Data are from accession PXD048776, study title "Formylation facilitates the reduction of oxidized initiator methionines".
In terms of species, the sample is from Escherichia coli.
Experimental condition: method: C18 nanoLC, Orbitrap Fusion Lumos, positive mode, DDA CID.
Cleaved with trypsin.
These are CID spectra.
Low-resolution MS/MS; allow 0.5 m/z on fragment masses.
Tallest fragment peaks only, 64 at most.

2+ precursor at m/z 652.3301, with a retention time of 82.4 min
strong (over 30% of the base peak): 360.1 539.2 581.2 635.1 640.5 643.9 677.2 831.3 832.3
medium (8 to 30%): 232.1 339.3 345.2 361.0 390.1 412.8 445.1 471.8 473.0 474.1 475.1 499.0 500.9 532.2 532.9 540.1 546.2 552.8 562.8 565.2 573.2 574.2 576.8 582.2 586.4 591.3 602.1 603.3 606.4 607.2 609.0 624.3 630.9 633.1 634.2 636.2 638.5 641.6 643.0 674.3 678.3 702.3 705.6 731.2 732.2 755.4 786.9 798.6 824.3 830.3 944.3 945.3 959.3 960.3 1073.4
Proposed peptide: (+26)-FGEIEEVELGR
Assignment confidence: 90%
Bond coverage: 8 of 10
Protein: Dihydrolipoyllysine-residue acetyltransferase component of pyruvate dehydrogenase complex (aceF, P06959)
Protein positions: 397-407
Observed mass: 1302.646 Da
Residues the ladder does not order: F1-G2, G10-R11
What each peak is: y2 = 232.1, y3 = 345.2, y4 = 474.1, y5 = 573.2, y6 = 702.3, y7 = 831.3, y8 = 944.3, y9 = 1073.4, b3 = 360.1, b4 = 473.0, b5 = 602.1, b6 = 731.2, b7 = 830.3, b8 = 959.3, a4 = 445.1, b3 M+1 = 361.0, y5 M+1 = 574.2, y7 M+1 = 832.3, y8 M+1 = 945.3, b8 M+1 = 960.3